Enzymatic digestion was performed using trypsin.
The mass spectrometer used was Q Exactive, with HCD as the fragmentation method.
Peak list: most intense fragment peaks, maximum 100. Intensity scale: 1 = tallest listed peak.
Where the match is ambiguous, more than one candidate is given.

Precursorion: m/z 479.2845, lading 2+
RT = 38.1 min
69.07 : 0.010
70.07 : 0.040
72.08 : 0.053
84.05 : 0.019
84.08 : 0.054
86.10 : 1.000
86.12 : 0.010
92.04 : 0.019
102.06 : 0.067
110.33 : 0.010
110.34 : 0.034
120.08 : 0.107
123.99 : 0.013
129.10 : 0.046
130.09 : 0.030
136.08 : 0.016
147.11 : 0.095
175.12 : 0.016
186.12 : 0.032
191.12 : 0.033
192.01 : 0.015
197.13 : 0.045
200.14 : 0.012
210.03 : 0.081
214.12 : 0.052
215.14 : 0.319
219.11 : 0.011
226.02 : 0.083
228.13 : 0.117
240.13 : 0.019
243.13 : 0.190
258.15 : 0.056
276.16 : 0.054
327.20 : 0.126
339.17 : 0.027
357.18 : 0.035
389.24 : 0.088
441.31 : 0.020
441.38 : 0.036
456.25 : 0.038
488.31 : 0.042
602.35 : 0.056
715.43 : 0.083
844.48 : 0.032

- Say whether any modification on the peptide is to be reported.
  No, none.

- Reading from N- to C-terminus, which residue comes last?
  Lysine, K.

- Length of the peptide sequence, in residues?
  8 amino acid residues.

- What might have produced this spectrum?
  LEINVLEK 99%

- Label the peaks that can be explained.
  immonium L/I (86.10), a2 (215.14), b2 (243.13), internal INV (327.20), internal IN (228.13), y1 (147.11), y3 (389.24), y6 (715.43), immonium E (102.06), y5 (602.35), y2-H2O (258.15), y2 (276.16), immonium K-NH3 (84.08), immonium V (72.08), internal NV (214.12), y1-H2O (129.10), y4 (488.31), internal EINV (456.25), internal EIN (357.18), internal NV-CO (186.12), y7 (844.48), y1-NH3 (130.09), internal EIN-H2O (339.17), immonium E-H2O (84.05), internal IN-CO (200.14)

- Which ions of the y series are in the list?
  y1, y2, y3, y4, y5, y6 and y7.